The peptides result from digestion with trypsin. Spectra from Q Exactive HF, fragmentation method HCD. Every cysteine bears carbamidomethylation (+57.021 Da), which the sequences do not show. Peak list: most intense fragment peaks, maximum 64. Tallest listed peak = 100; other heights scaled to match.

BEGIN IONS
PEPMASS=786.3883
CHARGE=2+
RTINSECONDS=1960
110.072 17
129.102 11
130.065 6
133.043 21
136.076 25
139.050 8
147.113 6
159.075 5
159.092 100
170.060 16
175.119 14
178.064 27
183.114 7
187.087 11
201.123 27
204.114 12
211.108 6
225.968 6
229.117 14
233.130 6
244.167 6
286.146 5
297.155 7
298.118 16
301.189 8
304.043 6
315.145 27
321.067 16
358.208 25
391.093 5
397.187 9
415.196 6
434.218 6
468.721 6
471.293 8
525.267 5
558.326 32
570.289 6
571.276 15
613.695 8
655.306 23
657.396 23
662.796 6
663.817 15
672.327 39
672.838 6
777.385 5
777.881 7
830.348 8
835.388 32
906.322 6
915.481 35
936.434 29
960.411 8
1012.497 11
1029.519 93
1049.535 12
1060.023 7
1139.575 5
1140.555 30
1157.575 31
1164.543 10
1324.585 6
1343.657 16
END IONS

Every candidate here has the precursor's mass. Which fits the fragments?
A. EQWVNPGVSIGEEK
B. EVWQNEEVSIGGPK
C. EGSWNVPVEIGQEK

Answer: B
In terms of matched b and y ions, the counts are 3 for A, 14 for B and 1 for C.

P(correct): 0.99
Peak identities: y1-H2O+ at 129.10, y1+ at 147.11, imm. W at 159.09, a2+ at 201.12, b2-H2O+ at 211.11, b2+ at 229.12, y2+ at 244.17, y3+ at 301.19, internal WQ at 315.15, y4+ at 358.21, b3-H2O+ at 397.19, b3+ at 415.20, y5+ at 471.29, y6+ at 558.33, y11-H2O++ at 570.29, y7+ at 657.40, y12-NH3++ at 663.82, y12++ at 672.33, precursor-H2O++ at 777.39, precursor-NH3++ at 777.88, y9+ at 915.48, y10-NH3+ at 1012.50, y10+ at 1029.52, y11-H2O+ at 1139.58, y11-NH3+ at 1140.56, y11+ at 1157.58, y12+ at 1343.66
Further peaks fit a co-eluting peptide: CCLDGYHCCPYGYDCDLTYTHCVR/4 at m/z 787.05, with y1+ at 175.12, b2+ at 321.07, y3+ at 434.22, y4+ at 571.28, y6+ at 835.39, b7+ at 906.32, y7+ at 936.43, y9+ at 1164.54